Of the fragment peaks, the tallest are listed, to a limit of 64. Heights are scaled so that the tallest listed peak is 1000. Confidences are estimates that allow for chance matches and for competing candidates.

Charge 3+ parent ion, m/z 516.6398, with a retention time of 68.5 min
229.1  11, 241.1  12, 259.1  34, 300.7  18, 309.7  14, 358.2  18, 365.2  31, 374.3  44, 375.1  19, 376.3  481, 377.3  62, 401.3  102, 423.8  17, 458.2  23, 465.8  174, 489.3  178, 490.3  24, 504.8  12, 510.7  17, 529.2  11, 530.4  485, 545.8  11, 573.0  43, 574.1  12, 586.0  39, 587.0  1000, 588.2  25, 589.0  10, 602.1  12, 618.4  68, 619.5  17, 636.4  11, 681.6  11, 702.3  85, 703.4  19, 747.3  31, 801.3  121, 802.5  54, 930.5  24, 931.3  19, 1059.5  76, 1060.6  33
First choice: (tmt)-DLPFVEEIK(tmt) (0.99)
Modified residues: a TMT 6/10/11-plex tag on the N-terminus and a TMT 6/10/11-plex tag on K9
Chemical formula: C67[13C]8H120N12[15N]2O20
Calculated mass: 1546.9012 Da
Error: -2.4 ppm
Intensity explained: 89%
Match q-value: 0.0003
Protein match: Shugoshin 2 (SGO2, Q562F6)
Organism: Homo sapiens
Neutral mass: 1546.898 Da
Residues the ladder does not order: D1-L2, P3-F4
Fragment annotation:
229.1  11 "n/a", 241.1  12 "n/a", 259.1  34 "n/a", 300.7  18 "n/a", 309.7  14 "n/a", 358.2  18 "n/a", 365.2  31 "y4-H2O++", 374.3  44 "y4++", 375.1  19 "n/a", 376.3  481 "y1+", 377.3  62 "y1+ 13C", 401.3  102 "b5++", 423.8  17 "n/a", 458.2  23 "b2+", 465.8  174 "b6++", 489.3  178 "y2+", 490.3  24 "y2+ 13C", 504.8  12 "n/a", 510.7  17 "n/a", 529.2  11 "n/a", 530.4  485 "b7++", 545.8  11 "n/a", 573.0  43 "n/a", 574.1  12 "n/a", 586.0  39 "n/a", 587.0  1000 "b8++", 588.2  25 "n/a", 589.0  10 "n/a", 602.1  12 "n/a", 618.4  68 "y3+", 619.5  17 "y3+ 13C", 636.4  11 "n/a", 681.6  11 "n/a", 702.3  85 "b4+", 703.4  19 "b4+ 13C", 747.3  31 "y4+", 801.3  121 "b5+", 802.5  54 "b5+ 13C", 930.5  24 "b6+", 931.3  19 "n/a", 1059.5  76 "b7+", 1060.6  33 "b7+ 13C"

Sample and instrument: This one is from Homo sapiens. Recorded for this sample: material: nuclear lysate; extract: streptavidin enrichment of biotin-tagged chromatin proteins. The digesting enzyme was trypsin. The fragmentation method was CID, and the measurements were made on LTQ Orbitrap. MS2 resolution: low (0.5 m/z tolerance).